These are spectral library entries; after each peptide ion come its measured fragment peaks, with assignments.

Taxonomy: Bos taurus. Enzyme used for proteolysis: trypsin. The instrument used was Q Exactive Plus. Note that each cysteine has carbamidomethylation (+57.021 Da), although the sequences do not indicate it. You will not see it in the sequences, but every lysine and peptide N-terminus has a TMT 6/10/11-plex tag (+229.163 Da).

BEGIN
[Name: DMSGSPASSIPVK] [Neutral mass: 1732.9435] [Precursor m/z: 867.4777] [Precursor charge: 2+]
1579.817 6%
1576.814 9%
1162.559 14% "b10"
1144.547 10% "b10-H2O"
1134.571 5% "a10"
1088.442 14%
1060.445 5%
1049.475 22% "b9"
1031.464 12% "b9-H2O"
1027.626 14% "y8"
1021.480 5% "a9"
962.446 10% "b8"
960.415 6%
959.400 11%
944.431 5% "b8-H2O"
931.408 8%
875.411 10% "b7"
859.540 5% "y6"
858.477 8% "prec-H2O 2+"
850.468 4%
822.342 32%
794.348 6%
708.311 12%
707.321 36% "b5"
689.313 4% "b5-H2O"
685.481 7% "y4"
680.318 6%
679.326 17% "a5"
646.287 7%
621.270 8%
620.289 14% "b4"
609.328 5%
593.254 12%
572.396 100% "y3"
563.269 12% "b3"
544.725 22%
530.724 6%
480.204 15%
476.237 12% "b2"
471.692 5%
466.208 14%
461.236 6%
457.693 14%
448.241 7% "a2"
415.271 4%
408.192 4%
390.200 7%
386.170 4%
376.275 50% "y1"
345.196 30% "b1"
283.143 6%
273.212 7%
261.122 22%
248.180 7%
233.128 27%
230.170 60% "intact tag"
205.097 4%
188.159 6%
182.081 7%
173.150 5%
138.055 7%
136.075 19%
120.081 11%
110.071 49%
END
How sure: 0.99